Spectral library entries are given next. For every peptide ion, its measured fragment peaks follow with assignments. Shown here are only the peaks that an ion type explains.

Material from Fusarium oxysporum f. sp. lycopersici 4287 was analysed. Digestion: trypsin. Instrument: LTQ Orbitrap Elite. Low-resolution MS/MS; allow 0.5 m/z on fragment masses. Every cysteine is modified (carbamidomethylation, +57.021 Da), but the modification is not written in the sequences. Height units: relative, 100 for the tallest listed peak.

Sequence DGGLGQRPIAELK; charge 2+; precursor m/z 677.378
(129.13, 65) = y1-H2O
(145.00, 5) = a2
(147.05, 64) = y1
(154.96, 4) = b2-H2O
(173.01, 9) = b2
(212.06, 8) = b3-H2O
(230.03, 20) = b3
(242.16, 9) = y2-H2O
(260.17, 54) = y2
(343.01, 12) = b4
(620.15, 43) = y12++
(684.33, 12) = b7
(781.52, 7) = b8
(866.46, 10) = a9
(937.52, 13) = y8-NH3 or a10
(965.63, 12) = b10
(1011.68, 12) = y9
(1012.56, 6) = y9 M+1
(1094.63, 100) = b11
(1095.65, 50) = b11 M+1
(1179.67, 12) = a12
(1207.73, 5) = b12
Match confidence: 99%

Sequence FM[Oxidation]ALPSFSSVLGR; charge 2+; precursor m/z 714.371
(157.07, 3) = y1-H2O
(175.09, 4) = y1
(214.08, 32) = y2-H2O
(232.19, 4) = y2
(295.16, 42) = b2
(348.13, 4) = b3-H2O
(366.14, 61) = b3
(367.14, 5) = b3 M+1
(451.24, 5) = a4
(531.58, 5) = y5
(600.38, 2) = y6-H2O
(765.35, 3) = y7
(852.51, 7) = y8
(853.55, 2) = y8 M+1
(931.53, 10) = y9-H2O
(949.62, 100) = y9
(950.62, 32) = y9 M+1
(1062.76, 8) = y10
(1063.69, 4) = y10 M+1
(1133.72, 25) = y11
(1134.71, 6) = y11 M+1
Match confidence: 99%